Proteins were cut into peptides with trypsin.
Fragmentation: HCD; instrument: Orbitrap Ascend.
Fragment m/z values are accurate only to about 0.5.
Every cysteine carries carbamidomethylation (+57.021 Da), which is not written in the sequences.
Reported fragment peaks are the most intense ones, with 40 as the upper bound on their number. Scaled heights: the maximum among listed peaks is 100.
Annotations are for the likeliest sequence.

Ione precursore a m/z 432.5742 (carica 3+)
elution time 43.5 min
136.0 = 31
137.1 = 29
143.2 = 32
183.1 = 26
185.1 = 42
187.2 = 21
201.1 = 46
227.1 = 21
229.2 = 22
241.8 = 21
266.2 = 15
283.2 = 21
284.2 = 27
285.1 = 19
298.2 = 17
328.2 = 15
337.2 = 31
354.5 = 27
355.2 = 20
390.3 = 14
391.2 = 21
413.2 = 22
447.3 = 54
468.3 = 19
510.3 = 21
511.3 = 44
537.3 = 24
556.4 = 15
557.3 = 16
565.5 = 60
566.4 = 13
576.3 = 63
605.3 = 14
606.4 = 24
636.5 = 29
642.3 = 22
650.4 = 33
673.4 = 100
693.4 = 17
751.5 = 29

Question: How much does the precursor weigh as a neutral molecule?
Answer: 1294.701 Da, found by subtracting 1.00728 from the m/z and multiplying the difference by 3.

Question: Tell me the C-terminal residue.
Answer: Arginine [R].

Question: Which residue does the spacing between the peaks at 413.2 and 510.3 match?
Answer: Subtraction gives 97.1, which matches the residue mass of proline (P) (97.1).

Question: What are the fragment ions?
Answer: 673.4 y5, 576.3 y4, 447.3 y3, 185.1 y1, 136.0 imm. Y, 337.2 y5++, 284.2 y2 or b2, 413.2 b3, 510.3 b4, 556.4 b9++, 328.2 y5-H2O++, 266.2 b2-H2O or y2-H2O, 605.3 b5-H2O

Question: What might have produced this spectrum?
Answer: {"FK(+8)EPLPEYVR(+10)": "99%"}

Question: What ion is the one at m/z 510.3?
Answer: The peak at m/z 510.3 is the ion b4, which here means the first 4 residues (FKEP), charge 1+.

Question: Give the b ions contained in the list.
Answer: b3, b4 and b9.

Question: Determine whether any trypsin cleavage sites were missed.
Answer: Zero missed sites.